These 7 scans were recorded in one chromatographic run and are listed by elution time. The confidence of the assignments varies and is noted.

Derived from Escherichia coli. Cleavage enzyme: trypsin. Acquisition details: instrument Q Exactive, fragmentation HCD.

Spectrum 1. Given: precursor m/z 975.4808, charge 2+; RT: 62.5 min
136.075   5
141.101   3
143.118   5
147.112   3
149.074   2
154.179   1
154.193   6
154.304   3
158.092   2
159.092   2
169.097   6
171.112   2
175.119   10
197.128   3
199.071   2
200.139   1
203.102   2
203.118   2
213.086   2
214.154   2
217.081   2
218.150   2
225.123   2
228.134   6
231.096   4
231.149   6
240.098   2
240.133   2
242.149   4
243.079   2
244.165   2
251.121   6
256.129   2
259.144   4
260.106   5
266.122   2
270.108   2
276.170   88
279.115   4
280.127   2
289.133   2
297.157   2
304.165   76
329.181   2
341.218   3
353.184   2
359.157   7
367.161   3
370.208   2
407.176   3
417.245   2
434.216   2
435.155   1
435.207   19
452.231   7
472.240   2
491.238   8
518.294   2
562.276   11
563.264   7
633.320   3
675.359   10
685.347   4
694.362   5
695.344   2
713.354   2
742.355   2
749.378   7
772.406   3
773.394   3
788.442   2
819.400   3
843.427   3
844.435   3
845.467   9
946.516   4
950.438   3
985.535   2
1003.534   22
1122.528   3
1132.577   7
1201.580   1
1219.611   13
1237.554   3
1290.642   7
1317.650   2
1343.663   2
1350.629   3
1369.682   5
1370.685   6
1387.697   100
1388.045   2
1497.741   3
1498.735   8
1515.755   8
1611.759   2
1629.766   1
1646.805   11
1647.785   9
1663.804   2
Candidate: [+57.0215]-VFMQPASEGTGIIAGGAMR
P(correct): 0.70
Runners-up: something else (prob. 0.30)
Labelled peaks:
y15: 1387.697
a2: 276.170
b2: 304.165
y11: 1003.534
b3: 435.207
y13: 1219.611
y17: 1646.805
y6: 562.276
y1: 175.119
y7: 675.359
y9: 845.467
y16: 1515.755
y5: 491.238
b15-H2O: 1498.735
y12: 1132.577
b4: 563.264
y14: 1290.642
y16-H2O^2: 749.378
int(FM-CO): 251.121
b13-H2O: 1370.685
int(PA): 169.097
y15-H2O: 1369.682
int(MQ): 260.106
int(GI-CO): 143.118
int(IAG): 242.149
y10: 946.516
int(FM): 279.115
y15-H2O^2: 685.347
int(PA-CO): 141.101
int(FMQ): 407.176
y16-H2O: 1497.741
int(SE-H2O): 199.071
int(SE): 217.081
y8: 788.442
y4: 434.216
int(QPA): 297.157
int(PAS): 256.129
int(GTGI): 329.181
y2-NH3: 289.133
int(GI): 171.112
y1-NH3: 158.092
y17-NH3: 1629.766

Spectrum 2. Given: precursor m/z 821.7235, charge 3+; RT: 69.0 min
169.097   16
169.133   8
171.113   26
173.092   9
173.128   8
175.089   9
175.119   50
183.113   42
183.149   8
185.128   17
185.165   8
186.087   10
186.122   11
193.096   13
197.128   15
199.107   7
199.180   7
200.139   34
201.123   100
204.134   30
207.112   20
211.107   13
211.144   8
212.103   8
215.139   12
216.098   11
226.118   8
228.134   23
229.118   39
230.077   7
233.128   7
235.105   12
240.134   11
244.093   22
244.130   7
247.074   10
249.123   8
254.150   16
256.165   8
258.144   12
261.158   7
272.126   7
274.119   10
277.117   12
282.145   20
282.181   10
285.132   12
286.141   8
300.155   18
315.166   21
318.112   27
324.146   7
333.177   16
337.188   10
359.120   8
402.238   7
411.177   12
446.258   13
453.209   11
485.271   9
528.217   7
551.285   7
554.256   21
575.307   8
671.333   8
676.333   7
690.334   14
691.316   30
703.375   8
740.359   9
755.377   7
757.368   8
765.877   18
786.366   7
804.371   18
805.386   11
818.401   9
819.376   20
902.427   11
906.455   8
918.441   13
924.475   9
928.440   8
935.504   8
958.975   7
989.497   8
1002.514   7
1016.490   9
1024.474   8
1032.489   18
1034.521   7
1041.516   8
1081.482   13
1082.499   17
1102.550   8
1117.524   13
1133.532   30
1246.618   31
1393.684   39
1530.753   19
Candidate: EVAMDISWHFLTNVQHTYDR at M+1
P(correct): 0.99
Modifications: none | Share of listed intensity explained: 42% | Protein: Putative periplasmic trehalase (treA, Q8XDH7)
Labelled peaks:
a2: 201.123
y1: 175.119
b2: 229.118
y11: 1393.684
y10: 1246.618
y9: 1133.532
y5: 691.316
int(AMD): 318.112
y4: 554.256
int(TNV): 315.166
y6: 819.376
b3-H2O: 282.145
y12: 1530.753
y12^2: 765.877
b3: 300.155
y8: 1032.489
y7: 918.441
b2-H2O: 211.107
y18^2: 1117.524
int(SWH): 411.177
y3: 453.209
y14^2: 902.427
y16^2: 1016.490
y12-NH3^2: 757.368
y15^2: 958.975
b5-H2O: 528.217

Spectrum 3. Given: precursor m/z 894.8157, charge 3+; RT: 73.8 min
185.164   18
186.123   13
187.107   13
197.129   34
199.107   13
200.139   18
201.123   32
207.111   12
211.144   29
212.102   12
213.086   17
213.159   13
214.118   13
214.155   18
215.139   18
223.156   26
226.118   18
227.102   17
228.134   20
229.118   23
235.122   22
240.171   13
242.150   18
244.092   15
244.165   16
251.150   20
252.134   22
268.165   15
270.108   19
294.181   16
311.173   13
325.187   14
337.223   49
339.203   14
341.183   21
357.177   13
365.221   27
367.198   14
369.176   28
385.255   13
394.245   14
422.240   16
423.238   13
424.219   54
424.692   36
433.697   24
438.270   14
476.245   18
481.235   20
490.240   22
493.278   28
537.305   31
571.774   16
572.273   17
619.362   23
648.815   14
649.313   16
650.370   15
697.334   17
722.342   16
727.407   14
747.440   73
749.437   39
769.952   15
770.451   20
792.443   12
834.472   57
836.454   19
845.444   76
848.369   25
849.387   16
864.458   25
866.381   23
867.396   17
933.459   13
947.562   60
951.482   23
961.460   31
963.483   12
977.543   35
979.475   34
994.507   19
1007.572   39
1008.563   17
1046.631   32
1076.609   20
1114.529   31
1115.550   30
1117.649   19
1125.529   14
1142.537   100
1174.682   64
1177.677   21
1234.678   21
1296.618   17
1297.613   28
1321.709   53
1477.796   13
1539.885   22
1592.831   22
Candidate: HIGGHGYGSIYPGPIGAVISPLLGGYK at M+2
P(correct): 0.99
Modifications: none | Share of listed intensity explained: 47% | Protein: Uncharacterized electron transport protein YkgF (ykgF, P77536)
Labelled peaks:
b11: 1142.537
y7: 747.440
y12: 1174.682
y9: 947.562
y8: 834.472
y4: 424.219
b9-H2O^2: 424.692
b10: 979.475
y10: 1046.631
b10-H2O: 961.460
y5: 537.305
b13+i: 1297.613
int(PGPIGA): 493.278
a2: 223.156
b9-H2O: 848.369
b9^2: 433.697
b9: 866.381
a10: 951.482
b10^2: 490.240
int(PGP): 252.134
y16^2+i: 770.451
b10-H2O^2: 481.235
int(IGG): 228.134
b2: 251.150
y11: 1117.649
int(IGA): 242.150
b11^2+i: 572.273
b13: 1296.618
b14^2: 697.334
b11^2: 571.774
int(PGPIG): 422.240
b7: 722.342
b13^2+i: 649.313
int(GPI): 268.165
y16^2: 769.952
int(PIGAV): 438.270
b13^2: 648.815
int(GPIG): 325.187
int(PIGA): 339.203
y3: 367.198

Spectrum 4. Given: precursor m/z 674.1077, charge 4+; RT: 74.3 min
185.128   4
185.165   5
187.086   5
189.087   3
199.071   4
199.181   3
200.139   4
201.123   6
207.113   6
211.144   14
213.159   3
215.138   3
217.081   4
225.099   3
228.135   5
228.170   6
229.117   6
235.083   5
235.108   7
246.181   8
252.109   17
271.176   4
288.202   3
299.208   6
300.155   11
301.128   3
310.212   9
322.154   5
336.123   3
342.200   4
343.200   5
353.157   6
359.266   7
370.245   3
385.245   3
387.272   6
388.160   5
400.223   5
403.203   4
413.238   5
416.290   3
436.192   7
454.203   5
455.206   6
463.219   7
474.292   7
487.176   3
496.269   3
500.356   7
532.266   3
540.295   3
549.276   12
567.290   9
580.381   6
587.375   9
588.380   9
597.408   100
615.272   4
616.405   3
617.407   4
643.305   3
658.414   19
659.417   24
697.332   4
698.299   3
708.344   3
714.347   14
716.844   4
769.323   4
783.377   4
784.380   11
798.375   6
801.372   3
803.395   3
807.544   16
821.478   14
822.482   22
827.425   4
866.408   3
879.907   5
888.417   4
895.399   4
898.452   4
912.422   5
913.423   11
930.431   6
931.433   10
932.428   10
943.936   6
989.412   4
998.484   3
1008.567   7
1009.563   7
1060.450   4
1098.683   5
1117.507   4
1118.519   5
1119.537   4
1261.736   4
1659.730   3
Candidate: VKN[+0.9840]GENALAFYSHYYQPLPLVLR
P(correct): 0.95
Modifications: deamidation on N3 | Mass error: +0.1 ppm | Share of listed intensity explained: 36% | Protein: Bifunctional aspartokinase/homoserine dehydrogenase 1 (thrA, P00561)
Labelled peaks:
y5: 597.408
y7: 807.544
b2-NH3: 211.144
b7: 714.347
int(PLV): 310.212
y4: 500.356
y5^2: 299.208
b16^2: 943.936
y5-NH3: 580.381
y3: 387.272
b2: 228.170
b14^2: 798.375
int(YSH): 388.160
b4: 400.223
b6^2: 322.154
b15^2: 879.907
b3: 343.200
b9: 898.452
b8: 827.425
y2-NH3: 271.176
y10: 1261.736
b13^2: 716.844
y2: 288.202
y3-NH3: 370.245
b6: 643.305
b13-NH3^2: 708.344

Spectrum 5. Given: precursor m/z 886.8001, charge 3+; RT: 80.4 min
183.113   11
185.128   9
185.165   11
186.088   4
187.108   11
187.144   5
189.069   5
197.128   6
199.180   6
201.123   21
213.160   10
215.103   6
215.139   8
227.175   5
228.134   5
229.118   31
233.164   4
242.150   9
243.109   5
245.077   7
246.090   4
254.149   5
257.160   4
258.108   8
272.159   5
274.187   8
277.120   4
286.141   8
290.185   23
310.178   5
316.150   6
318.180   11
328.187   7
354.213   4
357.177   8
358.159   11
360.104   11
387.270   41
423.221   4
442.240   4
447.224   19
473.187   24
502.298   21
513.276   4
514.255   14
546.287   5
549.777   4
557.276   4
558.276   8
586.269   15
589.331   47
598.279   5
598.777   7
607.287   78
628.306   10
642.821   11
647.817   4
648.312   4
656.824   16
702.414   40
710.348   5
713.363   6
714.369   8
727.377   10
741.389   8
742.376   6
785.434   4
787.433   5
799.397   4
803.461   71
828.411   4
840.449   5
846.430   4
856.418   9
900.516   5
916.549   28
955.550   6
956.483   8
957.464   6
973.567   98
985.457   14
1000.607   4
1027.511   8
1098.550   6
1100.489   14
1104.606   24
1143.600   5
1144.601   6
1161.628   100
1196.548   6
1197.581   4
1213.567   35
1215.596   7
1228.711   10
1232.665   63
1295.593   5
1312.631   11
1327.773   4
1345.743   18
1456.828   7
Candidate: IDEDLKNQAADVLAGMGLTISDLVR at M+1
P(correct): 0.99
Modifications: none | Share of listed intensity explained: 78% | Protein: Antitoxin DinJ (dinJ, Q47150)
Labelled peaks:
y11: 1161.628
y9: 973.567
b11^2: 607.287
y7: 803.461
y12: 1232.665
y5: 589.331
y3: 387.270
y6: 702.414
b11: 1213.567
b2: 229.118
y8: 916.549
b4: 473.187
y10: 1104.606
y4: 502.298
a2: 201.123
y13: 1345.743
b12^2: 656.824
b5: 586.269
b9^2: 514.255
b12: 1312.631
int(VL-CO): 185.165
b3: 358.159
int(DV-CO): 187.108
int(DED): 360.104
int(VL): 213.160
int(LA): 185.128
int(LAG): 242.150
int(ADV): 286.141
y2: 274.187
int(AADV): 357.177
b6: 714.369
int(AAD): 258.108
int(LT): 215.139
a5: 558.276
b9: 1027.511
int(DE): 245.077
b11-NH3^2: 598.777
int(DVL): 328.187
b10: 1098.550
int(LT-H2O): 197.128
b11-NH3: 1196.548
int(DV): 215.103
y9-H2O: 955.550
int(ISD): 316.150
y11-NH3: 1144.601
b13^2: 713.363
b11-H2O^2: 598.279
int(NQ): 243.109
int(LT-CO): 187.144
int(GLT): 272.159
int(GM): 189.069
int(GLT-H2O): 254.149
int(GMG): 246.090
b12-NH3^2: 648.312
b12-H2O^2: 647.817
b7: 828.411
b10^2: 549.777
int(KNQA): 442.240
y2-NH3: 257.160

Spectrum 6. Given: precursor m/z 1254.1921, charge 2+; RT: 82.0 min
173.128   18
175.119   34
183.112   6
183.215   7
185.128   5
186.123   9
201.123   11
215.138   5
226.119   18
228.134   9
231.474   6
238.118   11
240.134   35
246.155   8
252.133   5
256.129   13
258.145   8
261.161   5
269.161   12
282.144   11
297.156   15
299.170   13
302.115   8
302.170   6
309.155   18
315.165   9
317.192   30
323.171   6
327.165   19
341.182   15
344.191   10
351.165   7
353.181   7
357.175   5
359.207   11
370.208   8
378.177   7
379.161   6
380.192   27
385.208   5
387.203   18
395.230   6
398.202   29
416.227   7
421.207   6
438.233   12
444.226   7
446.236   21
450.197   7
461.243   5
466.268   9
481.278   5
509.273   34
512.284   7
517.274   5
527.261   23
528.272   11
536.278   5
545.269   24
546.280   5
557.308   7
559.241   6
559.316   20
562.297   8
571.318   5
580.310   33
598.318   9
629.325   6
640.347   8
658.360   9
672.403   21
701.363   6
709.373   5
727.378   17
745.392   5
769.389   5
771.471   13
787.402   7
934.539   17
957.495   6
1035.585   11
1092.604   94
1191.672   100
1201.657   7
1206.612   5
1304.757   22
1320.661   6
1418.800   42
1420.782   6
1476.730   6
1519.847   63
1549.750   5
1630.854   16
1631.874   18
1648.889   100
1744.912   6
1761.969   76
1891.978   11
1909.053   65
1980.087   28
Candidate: SITGPAAFIETNIVGTYVLLEAAR at M+1
P(correct): 0.90
Modifications: none | Share of listed intensity explained: 70% | Protein: dTDP-glucose 4,6-dehydratase 1 (rfbB, P37759)
Labelled peaks:
y15: 1648.889
y11: 1191.672
y10: 1092.604
y16: 1761.969
y17: 1909.053
y14: 1519.847
y13: 1418.800
int(PAA): 240.134
y1: 175.119
b6-H2O: 509.273
b7-H2O: 580.310
y3: 317.192
y18: 1980.087
y12: 1304.757
y6: 672.403
y4: 446.236
y5: 559.316
int(TGPA): 327.165
int(PAAF): 387.203
y15-NH3: 1631.874
a2: 173.128
int(GPA): 226.119
y8: 934.539
b8-H2O: 727.378
b4-H2O: 341.182
int(GPAA): 297.156
int(TGP): 256.129
y7: 771.471
b5-H2O: 438.233
int(TGP-H2O): 238.118
b2: 201.123
y9: 1035.585
b7: 598.318
int(NI): 228.134
y2: 246.155
int(VGT): 258.145
y23-NH3^2: 1201.657
b2-H2O: 183.112
int(VGTY): 421.207
b3: 302.170
int(PAAFIE): 629.325
b8: 745.392
int(IT): 215.138
int(LEAA): 385.208
int(FI): 261.161

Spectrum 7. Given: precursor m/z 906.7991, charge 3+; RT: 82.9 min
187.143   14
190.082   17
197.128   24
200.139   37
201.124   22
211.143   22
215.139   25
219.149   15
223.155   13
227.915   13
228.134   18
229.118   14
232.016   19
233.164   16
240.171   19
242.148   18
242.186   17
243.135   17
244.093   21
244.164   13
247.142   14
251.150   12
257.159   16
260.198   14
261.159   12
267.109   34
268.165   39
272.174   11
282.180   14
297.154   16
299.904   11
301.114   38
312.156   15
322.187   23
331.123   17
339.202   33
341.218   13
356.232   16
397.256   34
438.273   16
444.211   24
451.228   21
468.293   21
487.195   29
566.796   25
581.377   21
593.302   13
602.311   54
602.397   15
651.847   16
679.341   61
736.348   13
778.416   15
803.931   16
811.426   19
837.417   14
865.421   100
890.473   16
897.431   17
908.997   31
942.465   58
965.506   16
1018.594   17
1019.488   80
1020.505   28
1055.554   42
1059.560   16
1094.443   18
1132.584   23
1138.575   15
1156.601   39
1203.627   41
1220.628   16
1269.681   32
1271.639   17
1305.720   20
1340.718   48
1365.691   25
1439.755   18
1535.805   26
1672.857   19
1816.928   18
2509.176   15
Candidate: DGQWIATEPLAGLTMDKIIAMMVGR at M+1
P(correct): 0.80
Runners-up: something else (prob. 0.20)
Labelled peaks:
b3: 301.114
y17^2: 908.997
b4: 487.195
y14: 1535.805
y12: 1365.691
y9: 1018.594
y15^2: 803.931
y5^2: 297.154
y20^2: 1059.560